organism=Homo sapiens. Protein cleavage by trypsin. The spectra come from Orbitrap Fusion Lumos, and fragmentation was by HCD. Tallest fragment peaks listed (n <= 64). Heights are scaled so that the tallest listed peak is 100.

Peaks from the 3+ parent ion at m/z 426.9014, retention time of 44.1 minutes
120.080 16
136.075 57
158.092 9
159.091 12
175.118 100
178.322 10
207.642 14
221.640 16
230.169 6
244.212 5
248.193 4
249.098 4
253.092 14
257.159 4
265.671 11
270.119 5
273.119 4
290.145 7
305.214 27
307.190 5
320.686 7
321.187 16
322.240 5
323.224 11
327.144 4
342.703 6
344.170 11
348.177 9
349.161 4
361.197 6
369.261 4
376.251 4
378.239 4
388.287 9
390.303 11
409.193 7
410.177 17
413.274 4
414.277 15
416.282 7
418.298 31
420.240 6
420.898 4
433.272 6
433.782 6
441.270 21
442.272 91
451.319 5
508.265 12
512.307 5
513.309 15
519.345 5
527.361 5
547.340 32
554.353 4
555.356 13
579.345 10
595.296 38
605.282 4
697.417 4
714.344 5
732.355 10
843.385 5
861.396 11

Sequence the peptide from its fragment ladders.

Precursor m/z 426.9014 at 3+ works out to 1277.682 Da neutral mass.

y fragments, read from the C-terminus, starting with one water and one proton (19.018):
y1 175.118: +156.100 = R
y2 361.197: +186.079 = W
y3 508.265: +147.068 = F
y4 595.296: +87.031 = S
y5 732.355: +137.059 = H
y6 861.396: +129.041 = E
From the last y ion up to MH+: 417.29 = L/I with the terminal +304.21

b-ion series, N-terminus onward, starting at 1.007 (a proton):
b1 418.298: +417.291 = L/I with the terminal +304.21
b2 547.340: +129.042 = E

The spectrum matches (tmtpro)-IEHSFWR, whose calculated mass is 1277.684 Da. The masses do not tell L from I, so that choice is not read from the ladders.

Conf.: high
What each peak is:
* 175.118 = y1
* 595.296 = y4
* 547.340 = b2
* 418.298 = b1
* 305.214 = whole tag
* 120.080 = immonium F
* 508.265 = y3
* 159.091 = immonium W
* 344.170 = y2-NH3
* 390.303 = a1
* 861.396 = y6
* 732.355 = y5
* 158.092 = y1-NH3
* 361.197 = y2
* 342.703 = b3++
* 519.345 = a2
* 843.385 = y6-H2O
* 714.344 = y5-H2O
* 420.898 = parent-H2O+++